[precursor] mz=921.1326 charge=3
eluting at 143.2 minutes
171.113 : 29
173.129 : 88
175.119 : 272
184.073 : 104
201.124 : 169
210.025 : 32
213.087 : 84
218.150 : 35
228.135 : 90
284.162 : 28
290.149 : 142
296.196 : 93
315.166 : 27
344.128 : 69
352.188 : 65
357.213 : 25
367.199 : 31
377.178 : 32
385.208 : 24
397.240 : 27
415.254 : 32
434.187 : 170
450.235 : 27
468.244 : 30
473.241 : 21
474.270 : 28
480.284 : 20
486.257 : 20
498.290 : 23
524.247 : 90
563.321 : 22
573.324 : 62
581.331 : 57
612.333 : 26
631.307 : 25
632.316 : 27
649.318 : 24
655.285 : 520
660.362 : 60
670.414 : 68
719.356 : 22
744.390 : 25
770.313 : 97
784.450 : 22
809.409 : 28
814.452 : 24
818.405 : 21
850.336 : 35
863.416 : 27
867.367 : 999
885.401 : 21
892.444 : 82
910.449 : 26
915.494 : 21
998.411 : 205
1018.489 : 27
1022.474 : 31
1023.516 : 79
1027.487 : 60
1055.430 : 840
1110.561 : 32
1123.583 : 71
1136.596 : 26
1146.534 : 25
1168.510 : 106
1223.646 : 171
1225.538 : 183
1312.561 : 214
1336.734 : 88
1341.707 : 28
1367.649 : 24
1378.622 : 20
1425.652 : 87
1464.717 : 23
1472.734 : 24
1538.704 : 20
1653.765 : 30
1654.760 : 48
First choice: LSITTTYSLKDILSGIGMPDMFSDR
Probability: 0.99
Other possibilities: none close
Modified residues: none; Intensity explained: 77%; Protein match: Thyroxine-binding globulin (LOC106585699, A0A1S3PJY5); Residues: 394-418; Organism: Salmo salar; Order not shown by the fragments: L1-S2, I3-T4, T5-K10
Interpreted peaks:
m/z 175.12: y1 +R
m/z 290.15: y2 +D
m/z 377.18: y3 +S
m/z 524.25: y4 +F
m/z 655.29: y5 +M
m/z 770.31: y6 +D
m/z 867.37: y7 +P
m/z 434.19: y7^2+
m/z 998.41: y8 +M
m/z 1055.43: y9 +G
m/z 1168.51: y10 +I
m/z 1225.54: y11 +G
m/z 1312.56: y12 +S
m/z 1425.65: y13 +L
m/z 1653.77: y15 +DI
m/z 201.12: b2 +LS
m/z 415.25: b4 +IT
m/z 1223.65: b11
m/z 612.33: b11^2+
m/z 1336.73: b12 +I
m/z 850.34: y7-NH3
m/z 296.20: b3-H2O
m/z 397.24: b4-H2O
m/z 498.29: b5-H2O
m/z 660.36: b12-NH3^2+
m/z 1110.56: b21-H2O^2+
m/z 173.13: a2
m/z 171.11: int GI
m/z 213.09: int PD
m/z 228.14: int GIG
m/z 315.17: int SGIG
m/z 344.13: int MPD
m/z 357.21: int LKD
m/z 1654.76: y15 isotope

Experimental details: The sample originates from Salmo salar. Atlantic salmon were fed a fishmeal control diet or diets with soybean meal and/or Candida utilis yeast to study distal intestine responses and plasma proteome changes. Plasma from four fish per diet (fishmeal, soybean meal, soybean meal plus 200 g/kg C. utilis, fishmeal plus 200 g/kg C. utilis) was sampled after 30 days of feeding and analysed by label-free proteomics. Plasma diluted to 40 µg protein, in-solution trypsin digestion, ZipTip C18 cleanup; nanoLC on 50 cm Acclaim PepMap C18 coupled to Q Exactive, DDA top-10 HCD, label-free MS1 quantification with MaxQuant. The sample: material: blood plasma. Peptides were produced with trypsin as the protease. MS/MS acquired on Q Exactive.